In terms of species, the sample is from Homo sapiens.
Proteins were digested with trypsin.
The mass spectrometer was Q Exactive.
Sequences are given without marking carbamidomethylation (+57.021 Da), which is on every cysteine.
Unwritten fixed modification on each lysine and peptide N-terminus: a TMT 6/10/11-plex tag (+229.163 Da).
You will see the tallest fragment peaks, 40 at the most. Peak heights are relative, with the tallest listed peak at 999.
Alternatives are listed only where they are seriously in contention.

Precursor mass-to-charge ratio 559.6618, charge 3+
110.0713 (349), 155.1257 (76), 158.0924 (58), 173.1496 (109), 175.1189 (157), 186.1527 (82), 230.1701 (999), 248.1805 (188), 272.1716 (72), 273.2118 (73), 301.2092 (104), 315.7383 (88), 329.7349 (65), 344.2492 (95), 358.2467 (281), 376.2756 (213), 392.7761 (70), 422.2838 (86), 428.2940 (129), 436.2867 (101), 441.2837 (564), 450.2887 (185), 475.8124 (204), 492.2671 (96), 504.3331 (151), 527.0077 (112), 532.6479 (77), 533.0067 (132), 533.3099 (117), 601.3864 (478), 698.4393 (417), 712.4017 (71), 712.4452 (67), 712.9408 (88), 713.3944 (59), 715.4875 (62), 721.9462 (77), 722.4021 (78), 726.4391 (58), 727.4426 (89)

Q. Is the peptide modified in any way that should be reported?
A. Yes, list phosphorylation on S5.

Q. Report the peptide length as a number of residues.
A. 10 amino acid residues.

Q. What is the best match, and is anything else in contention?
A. AKGPS(+79.97)PPGAK, probability 0.99

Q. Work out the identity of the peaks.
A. {"whole tag": 230.17, "a1": 273.21, "b1": 301.21, "b2^2": 329.73, "b3^2": 358.25, "y1": 376.28, "b5-H3PO4^2": 441.28, "y3": 504.33, "prec-H3PO4^3": 527.01, "y4": 601.39, "y5": 698.44, "b3": 715.49}

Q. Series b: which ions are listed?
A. b1, b2 and b3.

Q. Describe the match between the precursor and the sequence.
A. The deviation from the calculated m/z of 559.6616 is +0.3 ppm.

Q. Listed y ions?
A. y1, y3, y4 and y5.